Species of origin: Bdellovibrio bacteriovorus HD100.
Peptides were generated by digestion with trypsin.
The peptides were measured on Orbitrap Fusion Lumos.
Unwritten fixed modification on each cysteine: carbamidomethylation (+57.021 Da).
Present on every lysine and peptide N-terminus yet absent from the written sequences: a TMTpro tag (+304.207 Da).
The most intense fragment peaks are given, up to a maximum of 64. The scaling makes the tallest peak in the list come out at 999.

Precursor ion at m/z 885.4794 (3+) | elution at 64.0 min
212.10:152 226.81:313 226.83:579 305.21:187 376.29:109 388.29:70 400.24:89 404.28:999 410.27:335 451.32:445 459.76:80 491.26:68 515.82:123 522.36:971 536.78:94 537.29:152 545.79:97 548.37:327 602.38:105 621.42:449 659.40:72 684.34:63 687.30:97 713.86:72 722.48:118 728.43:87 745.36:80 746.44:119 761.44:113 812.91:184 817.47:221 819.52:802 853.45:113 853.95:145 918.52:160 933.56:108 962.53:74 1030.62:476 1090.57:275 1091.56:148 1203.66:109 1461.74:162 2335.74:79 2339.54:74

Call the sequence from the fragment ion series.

The neutral mass is 2653.416 Da for the 3+ precursor at m/z 885.4794.

The y series is read from the C-terminus and starts from water plus a proton (19.018):
y1 451.32: +432.30 = K(+304.21)
y2 522.36: +71.04 = A
y3 621.42: +99.06 = V
y4 722.48: +101.06 = T
y5 819.52: +97.04 = P
y6 933.56: +114.04 = N
y7 1030.62: +97.06 = P
Beyond the last y ion, up to the whole peptide (MH+): 1623.80 = a gap (residues unknown)

b series, N-terminal residue first, counted from a proton (1.007):
b1 404.28: +403.27 = V with the terminal +304.21
b3 602.38: +198.10 = possibly P + T
b4 659.40: +57.02 = G
b5 746.44: +87.04 = S
b6 817.47: +71.03 = A
b7 918.52: +101.05 = T
b9 1090.57: +172.05 = possibly D + G
b10 1203.66: +113.09 = L/I
b(n) 1461.74: +258.08 = maybe E + E

From b 1461.74, y 1030.62 and the neutral mass: 163.07 = Y

Sequence with mass gaps: V{198.10}GSAT{172.05}L{258.08}YPNPTVAK. Leu and Ile weigh the same, so both are written L.

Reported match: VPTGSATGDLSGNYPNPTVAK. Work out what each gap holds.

198.10 Da is PT, whose residues add up to 198.100.
172.05 Da is GD, whose residues add up to 172.048.
258.08 Da is SGN, whose residues add up to 258.096.
Total: 2653.421 Da calculated, 2653.416 Da from the precursor.

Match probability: 0.99
Marked peaks: {"y1 +K": 451.32, "y2 +A": 522.36, "y3 +V": 621.42, "y4 +T": 722.48, "y5 +P": 819.52, "y5 2+": 410.27, "y6 +N": 933.56, "y7 +P": 1030.62, "y7 2+": 515.82, "b1 +V": 404.28, "b3 +PT": 602.38, "b4 +G": 659.40, "b5 +S": 746.44, "b6 +A": 817.47, "b7 +T": 918.52, "b9 +GD": 1090.57, "b10 +L": 1203.66, "b13 +SGN": 1461.74, "b5-H2O": 728.43, "a1": 376.29, "internal PN": 212.10, "cleaved tag": 305.21}